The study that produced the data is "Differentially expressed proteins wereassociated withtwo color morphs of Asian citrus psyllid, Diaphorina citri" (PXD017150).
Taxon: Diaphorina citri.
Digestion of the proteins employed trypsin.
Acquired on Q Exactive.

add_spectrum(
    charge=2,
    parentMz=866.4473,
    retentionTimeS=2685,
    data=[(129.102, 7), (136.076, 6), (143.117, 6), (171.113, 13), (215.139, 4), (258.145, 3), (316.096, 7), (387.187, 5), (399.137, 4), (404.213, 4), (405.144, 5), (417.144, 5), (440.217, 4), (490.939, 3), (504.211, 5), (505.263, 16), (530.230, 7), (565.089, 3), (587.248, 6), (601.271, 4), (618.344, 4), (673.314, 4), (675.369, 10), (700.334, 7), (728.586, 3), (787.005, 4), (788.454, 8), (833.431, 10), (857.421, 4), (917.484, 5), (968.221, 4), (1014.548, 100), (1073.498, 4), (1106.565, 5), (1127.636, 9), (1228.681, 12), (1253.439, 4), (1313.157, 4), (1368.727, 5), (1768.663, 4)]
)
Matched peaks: y3 +QEK 404.213 | y4 +T 505.263 | y5 +L 618.344 | y6 +G 675.369 | y7 +L 788.454 | y8 +E 917.484 | y9 +P 1014.548 | y10 +L 1127.636 | y11 +T 1228.681 | b2 +VA 171.113 | b5 +EGM(ox) 504.211 | y1-H2O 129.102 | y2-H2O 258.145 | y3-NH3 387.187 | b5-CH4SO 440.217 | b6-H2O 587.248 | b7-H2O 700.334 | a2 143.117 | internal TL 215.139 | internal AEGM(ox) 405.144
Top candidate: VAEGM(ox)TLPELGLTQEK
How sure: very strong, 99%
Alternatives: n/a
Molecular formula: C74H126N18O27S
Error: +2.3 ppm
Explained intensity: 71%
Bonds covered: 10 of 15
Protein's organism: Diaphorina citri